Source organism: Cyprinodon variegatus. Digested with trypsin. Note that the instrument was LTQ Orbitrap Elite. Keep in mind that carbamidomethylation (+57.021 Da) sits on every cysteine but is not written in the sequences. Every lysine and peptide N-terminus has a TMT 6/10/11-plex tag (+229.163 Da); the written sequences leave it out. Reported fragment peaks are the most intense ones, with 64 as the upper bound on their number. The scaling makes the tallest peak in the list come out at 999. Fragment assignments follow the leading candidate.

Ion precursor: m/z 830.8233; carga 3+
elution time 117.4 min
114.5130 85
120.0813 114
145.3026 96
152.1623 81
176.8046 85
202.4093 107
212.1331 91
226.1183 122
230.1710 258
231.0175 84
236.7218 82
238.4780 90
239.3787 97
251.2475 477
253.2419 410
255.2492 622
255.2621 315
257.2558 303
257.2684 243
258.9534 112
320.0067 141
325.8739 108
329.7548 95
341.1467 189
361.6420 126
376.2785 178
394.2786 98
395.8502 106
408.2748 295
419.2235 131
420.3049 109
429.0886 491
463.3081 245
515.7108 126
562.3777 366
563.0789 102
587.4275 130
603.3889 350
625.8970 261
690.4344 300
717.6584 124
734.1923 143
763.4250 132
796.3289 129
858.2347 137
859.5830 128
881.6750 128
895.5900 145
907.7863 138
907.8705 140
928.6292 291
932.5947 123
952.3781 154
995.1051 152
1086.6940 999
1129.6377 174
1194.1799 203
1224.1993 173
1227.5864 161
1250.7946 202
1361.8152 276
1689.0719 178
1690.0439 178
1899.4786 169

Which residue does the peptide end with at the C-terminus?
Lysine, symbol K.

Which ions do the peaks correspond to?
y1 at 376.2785, y2 at 463.3081, y3 at 562.3777, y4 at 690.4344, y8 at 1129.6377, b1 at 587.4275, b3++ at 408.2748, b4 at 928.6292, b6 at 1086.6940, b8 at 1361.8152, int(PQD) at 341.1467, F immonium at 120.0813, cleaved tag at 230.1710

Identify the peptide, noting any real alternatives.
#1 KVELTGFQPQDVQVSK (prob. 99%)

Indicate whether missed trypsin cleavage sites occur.
1 skipped, after K1.

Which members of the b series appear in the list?
b1, b3, b4, b6 and b8.

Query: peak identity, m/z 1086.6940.
The peak at m/z 1086.6940 is b6: the first 6 residues (KVELTG), charge 1+.